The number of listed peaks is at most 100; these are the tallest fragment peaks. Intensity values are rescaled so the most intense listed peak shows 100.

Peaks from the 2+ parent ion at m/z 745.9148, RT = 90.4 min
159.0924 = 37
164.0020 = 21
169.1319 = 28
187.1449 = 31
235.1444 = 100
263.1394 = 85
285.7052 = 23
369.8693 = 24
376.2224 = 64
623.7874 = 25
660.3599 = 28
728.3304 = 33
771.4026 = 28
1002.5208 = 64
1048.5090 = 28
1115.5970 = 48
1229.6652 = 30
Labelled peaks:
* 235.1444 = a2+
* 263.1394 = b2+
* 376.2224 = b3+
* 660.3599 = y6+
* 771.4026 = y7-NH3+
* 1002.5208 = b9+
* 1115.5970 = b10+
Proposed sequence: VYLLDVQGNITQK
Conf.: 90%
Elemental formula: C67H111N17O21; Precursor error: +0.7 ppm; Share of listed intensity explained: 60%; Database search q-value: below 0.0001; Source protein: Vacuolar protein sorting-associated protein 41 homolog (Vps41, Q5KU39); Position in protein: 66-78; Measured neutral mass: 1489.815 Da; Stretches of unproven order: V1-Y2, L4-Q7, G8-N9, T11-K13

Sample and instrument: Sample origin: Mus musculus. Digestion protease: trypsin. MS2 spectra: HCD, acquired on Orbitrap Exploris 480.